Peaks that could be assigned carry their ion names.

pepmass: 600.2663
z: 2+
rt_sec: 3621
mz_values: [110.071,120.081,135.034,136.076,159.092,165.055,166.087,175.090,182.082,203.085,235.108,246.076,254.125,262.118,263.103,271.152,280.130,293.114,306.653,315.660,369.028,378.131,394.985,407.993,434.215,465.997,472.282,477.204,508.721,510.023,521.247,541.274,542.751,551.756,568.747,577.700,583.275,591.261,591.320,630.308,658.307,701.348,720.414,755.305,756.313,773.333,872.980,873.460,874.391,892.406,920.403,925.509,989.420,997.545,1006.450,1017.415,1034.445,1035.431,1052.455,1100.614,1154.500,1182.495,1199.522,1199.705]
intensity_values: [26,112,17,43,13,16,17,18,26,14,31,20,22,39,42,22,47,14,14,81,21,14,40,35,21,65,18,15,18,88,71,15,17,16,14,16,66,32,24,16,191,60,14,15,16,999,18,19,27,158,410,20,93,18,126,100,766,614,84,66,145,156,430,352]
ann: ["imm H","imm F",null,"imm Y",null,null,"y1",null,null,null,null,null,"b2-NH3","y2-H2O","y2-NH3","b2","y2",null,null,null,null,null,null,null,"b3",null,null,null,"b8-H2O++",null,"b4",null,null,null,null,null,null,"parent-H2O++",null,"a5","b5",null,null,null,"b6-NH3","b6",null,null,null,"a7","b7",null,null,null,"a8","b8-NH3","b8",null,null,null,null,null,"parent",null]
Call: NRYSHDFNF [confident, 99%]
Modified residues: none
Molecular formula: C54H70N16O16
Calculated mass: 1198.5156 Da
Backbone bonds with an ion: 7 of 8
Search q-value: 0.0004
Observed mass: 1198.518 Da

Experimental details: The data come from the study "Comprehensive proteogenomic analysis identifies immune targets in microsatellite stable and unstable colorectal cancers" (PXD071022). The sample was sourced from Homo sapiens. Experimental condition: material: primary tumor tissue (colon); clinical group: colorectal adenocarcinoma; extract: HLA class I peptides (W6/32 immunoprecipitation). Digestion: none; peptides measured without protease treatment. Instrument: Orbitrap Ascend.